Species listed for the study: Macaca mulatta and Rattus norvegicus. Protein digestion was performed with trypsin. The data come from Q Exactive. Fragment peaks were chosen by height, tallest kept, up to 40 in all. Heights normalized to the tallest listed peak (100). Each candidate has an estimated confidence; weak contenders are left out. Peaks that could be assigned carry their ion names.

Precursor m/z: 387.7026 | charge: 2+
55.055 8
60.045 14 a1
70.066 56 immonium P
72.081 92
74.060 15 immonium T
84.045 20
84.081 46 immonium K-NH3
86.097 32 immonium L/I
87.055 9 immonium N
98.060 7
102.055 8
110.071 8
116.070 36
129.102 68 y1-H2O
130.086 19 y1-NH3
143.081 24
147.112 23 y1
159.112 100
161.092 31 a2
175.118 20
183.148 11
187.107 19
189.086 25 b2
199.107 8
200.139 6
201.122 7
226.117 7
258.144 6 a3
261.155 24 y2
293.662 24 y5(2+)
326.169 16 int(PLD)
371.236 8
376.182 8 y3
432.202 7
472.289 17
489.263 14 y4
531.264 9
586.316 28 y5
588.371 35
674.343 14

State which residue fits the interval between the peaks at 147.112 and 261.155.
The step is 114.043; asparagine (N) has residue mass 114.043 and matches it.

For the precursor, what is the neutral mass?
Neutral mass: 773.391 Da; formula: (m/z − 1.00728) × 2.

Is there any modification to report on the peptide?
No modifications to list.

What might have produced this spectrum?
STPLDNK
Match confidence: 0.98

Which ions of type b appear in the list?
b2.

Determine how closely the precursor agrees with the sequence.
Theory gives m/z 387.7032; the error is then -1.7 ppm.